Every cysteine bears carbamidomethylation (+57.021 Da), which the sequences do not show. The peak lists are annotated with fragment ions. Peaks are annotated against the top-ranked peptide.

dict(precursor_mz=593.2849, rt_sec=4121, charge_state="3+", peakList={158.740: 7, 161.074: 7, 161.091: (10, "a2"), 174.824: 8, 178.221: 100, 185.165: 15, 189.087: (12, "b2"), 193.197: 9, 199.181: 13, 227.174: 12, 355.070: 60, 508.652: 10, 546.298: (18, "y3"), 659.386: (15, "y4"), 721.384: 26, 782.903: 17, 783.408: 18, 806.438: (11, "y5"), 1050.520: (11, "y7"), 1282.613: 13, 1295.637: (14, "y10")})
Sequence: STFFGTSDEFIEK(+114.04)R
Estimated confidence: 90%
Molecular formula: C79H116N20O27
Theoretical neutral mass: 1776.8319 Da
Intensity explained: 22%
Protein match: Sorting nexin-11 (SNX11, Q9Y5W9)
Protein positions: 86-99
Taxon: Homo sapiens
Observed mass: 1776.833 Da
Order not fixed by the main ion series: S1-T2, G5-S7, D8-E9, E12-R14

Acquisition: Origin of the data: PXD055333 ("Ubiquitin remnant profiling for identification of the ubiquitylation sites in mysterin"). Taxon: Homo sapiens. Conditions of this sample: strain: HEK293T; material: cells; extract: K-ε-GG ubiquitin remnant peptide enrichment. Digestion protease: trypsin. MS/MS on Orbitrap Fusion Lumos, fragmentation by HCD.